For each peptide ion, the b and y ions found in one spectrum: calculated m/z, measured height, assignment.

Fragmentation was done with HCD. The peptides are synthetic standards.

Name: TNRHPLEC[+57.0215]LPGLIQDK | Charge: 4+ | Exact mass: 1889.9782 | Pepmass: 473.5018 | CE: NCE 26
147.113/2 y1
252.145/3 y4^2+
262.140/5 y2
308.687/1 y5^2+
360.201/5 b6^2+
385.724/43 y7^2+
390.198/9 y3
424.722/17 b7^2+
503.282/24 y4
504.738/100 b8^2+
509.258/9 b4
561.280/35 b9^2+
609.806/1 b10^2+
616.366/9 y5
638.317/25 b11^2+
673.388/29 y6
694.859/4 b12^2+
719.395/2 b6
770.441/38 y7
848.437/3 b7
1008.468/2 b8
1121.552/2 b9

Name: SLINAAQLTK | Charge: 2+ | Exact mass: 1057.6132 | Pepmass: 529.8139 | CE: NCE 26
147.113/6 y1
201.123/60 b2
248.160/7 y2
314.207/13 b3
361.245/6 y3
428.250/3 b4
429.756/24 y8^2+
486.298/1 y9^2+
489.303/7 y4
499.287/6 b5
560.340/24 y5
570.325/2 b6
631.377/31 y6
745.420/100 y7
811.467/1 b8
858.504/76 y8
912.515/1 b9

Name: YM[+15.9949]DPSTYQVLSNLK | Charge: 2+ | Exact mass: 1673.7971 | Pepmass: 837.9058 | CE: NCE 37
147.113/28 y1
260.197/33 y2
311.106/65 b2
374.240/33 y3
426.133/71 b3
461.272/100 y4
574.356/87 y5
625.343/10 y11^2+
673.424/51 y6
711.265/8 b6
801.483/34 y7
964.546/40 y8
1002.387/5 b8
1065.594/23 y9
1152.626/26 y10
1249.679/78 y11
1364.706/26 y12

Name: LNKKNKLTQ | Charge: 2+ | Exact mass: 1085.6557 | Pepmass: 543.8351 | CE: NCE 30
147.076/100 y1
228.134/21 b2
248.124/32 y2
356.229/5 b3
361.208/3 y3
430.272/24 y7^2+
470.801/25 b8^2+
487.293/32 y8^2+
489.303/4 y4
598.367/4 b5
603.346/12 y5
726.462/7 b6
731.441/29 y6
839.546/12 b7
859.536/14 y7
940.594/12 b8

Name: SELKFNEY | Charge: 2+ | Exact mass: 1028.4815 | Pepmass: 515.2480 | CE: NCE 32
182.081/86 y1
217.082/100 b2
311.124/7 y2
330.166/11 b3
425.167/3 y3
572.235/8 y4
605.329/17 b5
700.330/32 y5
719.372/24 b6
813.414/56 y6
848.415/19 b7
942.457/2 y7

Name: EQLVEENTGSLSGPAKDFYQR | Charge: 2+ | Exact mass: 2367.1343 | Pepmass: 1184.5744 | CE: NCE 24
613.309/100 y4
728.346/67 b6
949.948/33 y17^2+
1056.024/67 y19^2+
1081.542/67 y9
1120.053/33 y20^2+
1168.575/100 y10
1425.712/33 y13
1640.813/33 b16
1755.840/33 b17

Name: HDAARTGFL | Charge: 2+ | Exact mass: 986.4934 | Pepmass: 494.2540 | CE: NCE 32
132.102/5 y1
253.093/38 b2
279.170/2 y2
324.130/3 b3
355.172/3 b7^2+
395.167/1 b4
428.707/7 b8^2+
437.239/1 y4
593.341/2 y5
664.378/10 y6
709.338/2 b7
735.415/63 y7
850.442/100 y8
856.406/2 b8

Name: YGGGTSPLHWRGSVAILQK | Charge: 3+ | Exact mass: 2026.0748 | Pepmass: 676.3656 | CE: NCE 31
147.113/32 y1
221.092/26 b2
275.171/12 y2
278.114/9 b3
335.135/3 b4
388.255/17 y3
436.183/3 b5
501.340/3 y4
572.377/6 y5
579.343/10 y10^2+
606.799/3 b11^2+
647.873/10 y11^2+
728.360/9 b14^2+
733.352/6 b8
752.941/59 y13^2+
763.879/23 b15^2+
796.457/45 y14^2+
820.421/25 b16^2+
846.981/17 y15^2+
875.492/17 y16^2+
876.963/9 b17^2+
904.002/59 y17^2+
932.513/100 y18^2+
1504.875/3 y13